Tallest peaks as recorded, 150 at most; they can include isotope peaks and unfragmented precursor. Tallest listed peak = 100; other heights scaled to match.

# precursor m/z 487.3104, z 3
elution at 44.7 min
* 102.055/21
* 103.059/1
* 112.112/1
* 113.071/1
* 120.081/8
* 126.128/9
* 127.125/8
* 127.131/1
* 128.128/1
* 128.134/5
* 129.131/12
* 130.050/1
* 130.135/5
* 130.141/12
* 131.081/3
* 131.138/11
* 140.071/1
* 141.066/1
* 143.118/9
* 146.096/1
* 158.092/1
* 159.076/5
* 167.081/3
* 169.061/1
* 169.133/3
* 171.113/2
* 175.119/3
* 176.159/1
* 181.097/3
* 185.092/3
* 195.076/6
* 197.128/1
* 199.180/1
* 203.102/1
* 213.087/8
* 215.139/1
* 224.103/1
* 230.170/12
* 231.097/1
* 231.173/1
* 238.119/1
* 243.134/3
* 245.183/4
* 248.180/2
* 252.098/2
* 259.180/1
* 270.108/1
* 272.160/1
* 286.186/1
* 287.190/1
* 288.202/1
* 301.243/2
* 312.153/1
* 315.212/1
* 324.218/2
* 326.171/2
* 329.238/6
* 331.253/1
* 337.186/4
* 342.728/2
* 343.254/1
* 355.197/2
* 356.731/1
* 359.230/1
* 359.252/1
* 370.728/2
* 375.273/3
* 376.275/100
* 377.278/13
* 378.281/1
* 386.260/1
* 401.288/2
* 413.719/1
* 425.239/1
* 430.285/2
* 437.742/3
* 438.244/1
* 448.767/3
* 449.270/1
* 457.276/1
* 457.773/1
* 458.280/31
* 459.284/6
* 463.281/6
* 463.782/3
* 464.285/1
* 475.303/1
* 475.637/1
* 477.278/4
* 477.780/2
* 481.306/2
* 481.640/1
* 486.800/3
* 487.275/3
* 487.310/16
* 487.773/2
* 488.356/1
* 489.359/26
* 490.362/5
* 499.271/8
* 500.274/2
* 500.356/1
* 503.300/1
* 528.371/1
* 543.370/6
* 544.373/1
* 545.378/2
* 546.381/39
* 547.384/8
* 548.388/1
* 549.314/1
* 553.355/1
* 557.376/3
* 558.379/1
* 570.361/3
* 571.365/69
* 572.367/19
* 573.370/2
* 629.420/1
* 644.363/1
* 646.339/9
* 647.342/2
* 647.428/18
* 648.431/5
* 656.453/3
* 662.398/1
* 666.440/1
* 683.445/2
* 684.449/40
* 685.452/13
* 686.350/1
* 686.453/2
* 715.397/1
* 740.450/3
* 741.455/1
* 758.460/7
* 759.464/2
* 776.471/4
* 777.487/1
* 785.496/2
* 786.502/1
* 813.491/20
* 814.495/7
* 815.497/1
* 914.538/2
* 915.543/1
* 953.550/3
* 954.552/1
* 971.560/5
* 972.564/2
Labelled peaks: y1 +K(tmt) at 376.28; y2 +I at 489.36; y2 2+ at 245.18; y3 +G at 546.38; y4 +T at 647.43; y4 2+ at 324.22; y5 +E at 776.47; b1 +(tmt)-V at 329.24; b2 +E at 458.28; b3 +L at 571.37; b4 +L at 684.45; b5 +E at 813.49; b6 +T at 914.54; b7 +G at 971.56; y1-NH3 at 359.25; y3-H2O at 528.37; y4-H2O at 629.42; y4-H2O 2+ at 315.21; y5-H2O at 758.46; b3-H2O at 553.36; b4-H2O at 666.44; b7-H2O at 953.55; a1 at 301.24; a2 at 430.29; a3 at 543.37; a4 at 656.45; a5 at 785.50; precursor-H2O 3+ at 481.31; precursor 3+ at 487.31; int. TG-CO at 131.08; int. TG-H2O at 141.07; int. GI-CO at 143.12; int. TG at 159.08; int. GI at 171.11; int. ET-CO at 203.10; int. ET-H2O at 213.09; int. EL-CO at 215.14; int. ET at 231.10; int. EL at 243.13; int. TGI at 272.16; imm. E at 102.06; intact tag at 230.17; reporter ion at 126.13; reporter ion at 127.13; reporter ion at 127.13; reporter ion at 128.13; reporter ion at 128.13; reporter ion at 129.13; reporter ion at 130.14; reporter ion at 130.14; reporter ion at 131.14; imm. E isotope at 103.06; intact tag isotope at 231.17; y1 isotope at 377.28; y1 2nd isotope at 378.28; b2 isotope at 459.28; precursor-H2O 3+ isotope at 481.64; y2 isotope at 490.36; a3 isotope at 544.37; y3 isotope at 547.38; y3 2nd isotope at 548.39; b3 isotope at 572.37; b3 2nd isotope at 573.37; y4 isotope at 648.43; b4 isotope at 685.45; b4 2nd isotope at 686.45; y5-H2O isotope at 759.46; a5 isotope at 786.50; b5 isotope at 814.50; b5 2nd isotope at 815.50; b6 isotope at 915.54; b7-H2O isotope at 954.55; b7 isotope at 972.56
Sequence: (tmt)-VELLETGIK(tmt) (confidence 0.99)
Modifications: a TMT 6/10/11-plex tag on the N-terminus and a TMT 6/10/11-plex tag on K9
Formula: C61[13C]8H120N12[15N]2O19
Error: +2.1 ppm
Share of listed intensity explained: 81%
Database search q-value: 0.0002
Taxon: Oceanidesulfovibrio marinus
Observed mass: 1458.909 Da

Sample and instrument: The sample analysed here came from Oceanidesulfovibrio marinus. Recorded for this sample: run type: fraction series; strain: CS1; material: cells. Protein cleavage by trypsin. The fragmentation method was HCD, and the measurements were made on Q Exactive Plus.